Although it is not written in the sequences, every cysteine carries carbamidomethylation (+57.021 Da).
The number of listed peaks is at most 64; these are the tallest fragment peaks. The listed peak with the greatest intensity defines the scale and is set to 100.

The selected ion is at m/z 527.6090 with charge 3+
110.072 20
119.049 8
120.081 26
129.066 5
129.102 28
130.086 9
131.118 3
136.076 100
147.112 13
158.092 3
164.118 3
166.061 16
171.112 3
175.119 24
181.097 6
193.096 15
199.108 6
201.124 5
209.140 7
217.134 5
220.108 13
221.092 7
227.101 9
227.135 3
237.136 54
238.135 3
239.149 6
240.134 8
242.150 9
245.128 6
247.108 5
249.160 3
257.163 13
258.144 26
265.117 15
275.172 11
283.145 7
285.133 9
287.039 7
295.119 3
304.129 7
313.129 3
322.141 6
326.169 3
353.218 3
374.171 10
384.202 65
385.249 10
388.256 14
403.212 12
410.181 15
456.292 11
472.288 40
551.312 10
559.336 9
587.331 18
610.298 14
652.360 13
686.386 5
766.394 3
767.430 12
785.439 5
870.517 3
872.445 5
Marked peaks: 147.11 y(1) +K | 275.17 y(2) +Q | 388.26 y(3) +L | 551.31 y(4) +Y | 652.36 y(5) +T | 872.45 y(7) +GY | 237.14 b(2) +VH | 384.20 b(3) +F | 610.30 b(5) +PE | 766.39 b(7) +VG | 129.10 y(1)-H2O | 130.09 y(1)-NH3 | 258.14 y(2)-NH3 | 209.14 a(2) | 193.10 int. GY-CO | 199.11 int. PE-CO | 217.13 int. FP-CO | 221.09 int. GY | 227.10 int. PE | 242.15 int. LQ | 245.13 int. FP | 247.11 int. YT-H2O | 265.12 int. YT | 285.13 int. HF | 304.13 int. GYT-H2O | 322.14 int. GYT | 326.17 int. PEV | 374.17 int. FPE | 110.07 Imm-H | 120.08 Imm-F | 136.08 Imm-Y
Top candidate: VHFPEVGYTYLQK, probability 99%
Modified residues: none | Molecular formula: C76H109N17O20 | Monoisotopic mass: 1579.8035 Da | Precursor error: +1.1 ppm | Explained intensity: 65% | Backbone bonds with an ion: 10 of 12 | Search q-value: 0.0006 | Protein: Pseudouridine synthase (SAMN04488557_1591, A0A1I7NCY3) | Residues: 28-40 | Precursor neutral mass: 1579.805 Da | Order taken from the database: V1-H2, P4-E5

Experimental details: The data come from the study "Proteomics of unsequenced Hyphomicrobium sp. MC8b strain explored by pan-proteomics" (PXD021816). Origin (species): Hyphomicrobium sp. MC8b. Sample conditions: strain: MC8b; material: cells; medium: mineral minimal medium; time: exponential phase; genome: PRJEB40967. Protease used: trypsin. Analysis was carried out on Q Exactive HF.